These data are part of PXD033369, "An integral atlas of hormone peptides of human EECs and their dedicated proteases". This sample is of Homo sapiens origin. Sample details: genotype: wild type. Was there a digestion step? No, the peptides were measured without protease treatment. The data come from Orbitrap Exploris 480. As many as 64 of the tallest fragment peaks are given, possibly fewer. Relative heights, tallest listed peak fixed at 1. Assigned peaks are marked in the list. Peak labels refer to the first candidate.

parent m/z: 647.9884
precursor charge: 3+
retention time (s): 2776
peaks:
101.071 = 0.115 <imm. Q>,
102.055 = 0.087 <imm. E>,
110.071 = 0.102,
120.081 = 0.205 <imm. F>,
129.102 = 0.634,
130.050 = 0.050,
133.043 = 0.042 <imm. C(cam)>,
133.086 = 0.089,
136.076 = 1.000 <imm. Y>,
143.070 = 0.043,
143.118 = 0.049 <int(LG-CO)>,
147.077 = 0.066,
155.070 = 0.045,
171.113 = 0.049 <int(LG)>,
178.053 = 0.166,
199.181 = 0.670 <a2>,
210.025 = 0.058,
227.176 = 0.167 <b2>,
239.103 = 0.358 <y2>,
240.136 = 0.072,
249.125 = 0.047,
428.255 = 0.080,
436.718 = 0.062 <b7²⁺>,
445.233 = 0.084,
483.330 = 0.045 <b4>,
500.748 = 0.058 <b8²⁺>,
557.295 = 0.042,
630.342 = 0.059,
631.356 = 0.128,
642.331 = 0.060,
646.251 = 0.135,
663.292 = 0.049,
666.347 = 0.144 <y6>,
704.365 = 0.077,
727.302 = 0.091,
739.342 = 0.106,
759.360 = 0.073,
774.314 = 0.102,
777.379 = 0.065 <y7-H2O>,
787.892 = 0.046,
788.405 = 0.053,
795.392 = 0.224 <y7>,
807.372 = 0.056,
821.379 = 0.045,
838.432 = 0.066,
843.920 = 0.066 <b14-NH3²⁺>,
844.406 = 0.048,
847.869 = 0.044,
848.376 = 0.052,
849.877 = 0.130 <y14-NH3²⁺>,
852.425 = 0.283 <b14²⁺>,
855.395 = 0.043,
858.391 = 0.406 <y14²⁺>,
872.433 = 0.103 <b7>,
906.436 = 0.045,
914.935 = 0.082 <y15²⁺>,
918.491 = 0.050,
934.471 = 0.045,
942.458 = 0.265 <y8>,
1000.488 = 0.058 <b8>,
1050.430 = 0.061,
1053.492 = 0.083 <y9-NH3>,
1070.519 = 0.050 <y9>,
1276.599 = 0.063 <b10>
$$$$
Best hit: LIKQNC[Carbamidomethyl]DQFEKLGEYG
Posterior probability: 99%
Monoisotopic mass: 1940.9302 Da
Error: +6.8 ppm
Backbone bonds with an ion: 8 of 15
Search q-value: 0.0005
Precursor neutral mass: 1940.943 Da
Stretches of unproven order: K3-Q4, N5-D7, K11-E14, Y15-G16